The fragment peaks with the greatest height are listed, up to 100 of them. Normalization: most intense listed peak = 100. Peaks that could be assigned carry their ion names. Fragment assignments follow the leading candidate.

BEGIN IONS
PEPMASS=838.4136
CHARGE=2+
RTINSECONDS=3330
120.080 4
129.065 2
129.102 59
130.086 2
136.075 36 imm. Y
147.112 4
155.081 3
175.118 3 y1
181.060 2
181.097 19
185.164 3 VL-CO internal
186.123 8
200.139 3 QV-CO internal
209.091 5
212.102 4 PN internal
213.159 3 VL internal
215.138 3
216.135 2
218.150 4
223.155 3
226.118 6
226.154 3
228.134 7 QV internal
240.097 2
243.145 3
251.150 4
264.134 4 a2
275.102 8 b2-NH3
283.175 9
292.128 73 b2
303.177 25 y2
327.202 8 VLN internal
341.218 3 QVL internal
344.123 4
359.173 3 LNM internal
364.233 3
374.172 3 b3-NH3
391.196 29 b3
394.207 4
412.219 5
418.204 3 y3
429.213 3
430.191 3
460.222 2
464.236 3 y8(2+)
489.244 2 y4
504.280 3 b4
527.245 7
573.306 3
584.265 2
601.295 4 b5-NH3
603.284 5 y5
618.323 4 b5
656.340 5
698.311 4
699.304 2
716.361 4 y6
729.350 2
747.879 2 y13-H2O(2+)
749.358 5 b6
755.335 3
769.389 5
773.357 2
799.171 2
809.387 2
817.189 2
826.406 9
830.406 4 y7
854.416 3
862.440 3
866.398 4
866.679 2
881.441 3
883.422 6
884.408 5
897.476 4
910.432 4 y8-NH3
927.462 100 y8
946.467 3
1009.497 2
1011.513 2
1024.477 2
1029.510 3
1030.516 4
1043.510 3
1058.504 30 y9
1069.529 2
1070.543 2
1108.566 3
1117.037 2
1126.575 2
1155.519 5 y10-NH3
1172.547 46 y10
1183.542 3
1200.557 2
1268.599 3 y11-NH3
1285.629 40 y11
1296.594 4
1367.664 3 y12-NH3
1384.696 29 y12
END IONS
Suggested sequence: YQVLNMPNLNADQR (0.99)
Share of listed intensity explained: 64% | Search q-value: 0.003 | Protein match: Immunoglobulin G-binding protein A (spa, P38507) | Organism: Staphylococcus aureus | Order not shown by the fragments: Y1-Q2

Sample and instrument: Protein cleavage by trypsin. The data were collected using HCD fragmentation.